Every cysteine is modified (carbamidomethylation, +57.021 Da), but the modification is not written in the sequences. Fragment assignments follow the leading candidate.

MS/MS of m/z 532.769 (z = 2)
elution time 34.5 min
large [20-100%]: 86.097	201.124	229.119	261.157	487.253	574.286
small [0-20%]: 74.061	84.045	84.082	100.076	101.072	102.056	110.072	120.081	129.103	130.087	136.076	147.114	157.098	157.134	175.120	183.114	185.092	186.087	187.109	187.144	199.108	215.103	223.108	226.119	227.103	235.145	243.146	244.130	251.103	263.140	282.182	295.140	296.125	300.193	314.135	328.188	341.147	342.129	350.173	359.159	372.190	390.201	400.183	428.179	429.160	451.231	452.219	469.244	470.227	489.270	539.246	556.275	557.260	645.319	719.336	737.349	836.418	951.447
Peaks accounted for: y1 +K at 147.114, y2 +N at 261.157, y3 +E at 390.201, y4 +P at 487.253, y4 2+ at 244.130, y5 +S at 574.286, y6 +Y at 737.349, y7 +V at 836.418, y8 +D at 951.447, b2 +LD at 229.119, b3 +V at 328.188, y1-H2O at 129.103, y1-NH3 at 130.087, y2-H2O at 243.146, y3-H2O at 372.190, y4-H2O at 469.244, y4-NH3 at 470.227, y5-H2O at 556.275, y5-NH3 at 557.260, y6-H2O at 719.336, a2 at 201.124, a3 at 300.193, int SP-CO at 157.098, int SP at 185.092, int DV-CO at 187.109, int PE-CO at 199.108, int DV at 215.103, int YS-CO at 223.108, int PE at 227.103, int VY-CO at 235.145, int YS at 251.103, int VY at 263.140, int SPE-H2O at 296.125, int SPE at 314.135, int PEN at 341.147, int VYS at 350.173, int SPEN at 428.179, immonium E-H2O at 84.045, immonium K-NH3 at 84.082, immonium L/I at 86.097, immonium E at 102.056, immonium Y at 136.076
Putative peptide: LDVYSPENK
Est. probability: 0.99
Next best: nothing close
Modified residues: none; Chemical formula: C47H73N11O17; Calculated mass: 1063.5186 Da; Intensity explained: 87%; Bonds covered: 8 of 8; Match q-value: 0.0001; Measured neutral mass: 1063.523 Da

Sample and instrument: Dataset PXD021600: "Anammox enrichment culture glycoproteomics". The study covers Candidatus Kuenenia stuttgartensis and Candidatus Brocadia sapporoensis. Conditions of this sample: material: enrichment culture biomass. Enzymatic digestion was performed using trypsin. Instrument used: Q Exactive. Fragmentation used: HCD.